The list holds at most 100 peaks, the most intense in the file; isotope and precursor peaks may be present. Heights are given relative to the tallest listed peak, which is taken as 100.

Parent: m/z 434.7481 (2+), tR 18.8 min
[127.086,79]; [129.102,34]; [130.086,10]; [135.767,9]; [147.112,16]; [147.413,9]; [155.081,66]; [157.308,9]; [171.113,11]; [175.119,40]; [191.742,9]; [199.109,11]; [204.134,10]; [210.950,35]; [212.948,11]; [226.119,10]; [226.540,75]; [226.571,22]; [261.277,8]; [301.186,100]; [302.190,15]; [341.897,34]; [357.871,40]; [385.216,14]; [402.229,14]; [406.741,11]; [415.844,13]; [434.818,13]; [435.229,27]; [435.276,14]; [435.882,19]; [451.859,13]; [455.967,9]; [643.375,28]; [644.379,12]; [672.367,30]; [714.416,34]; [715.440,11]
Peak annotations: y1 +K (147.11) | y2 +G (204.13) | y3 +P (301.19) | y4 +T (402.23) | y7 +GAL (643.38) | y8 +A (714.42) | b2 +GP (155.08) | b3 +A (226.12) | y1-H2O (129.10) | y1-NH3 (130.09) | a2 (127.09) | internal TP-CO (171.11) | internal TP (199.11) | y3 isotope (302.19) | y7 isotope (644.38)
Proposed peptide: GPAGALTPGK (confidence 0.99)
Modifications: none; Molecular formula: C38H65N11O12; Calculated mass: 867.4814 Da; Explained intensity: 49%; Cleavages seen: 6 of 9; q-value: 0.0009; Order not shown by the fragments: G1-P2, G4-L6

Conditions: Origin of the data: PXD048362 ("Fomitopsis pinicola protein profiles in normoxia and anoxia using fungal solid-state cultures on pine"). Organism of origin: Fomitopsis pinicola. The protease used was trypsin. The data come from Orbitrap Exploris 480.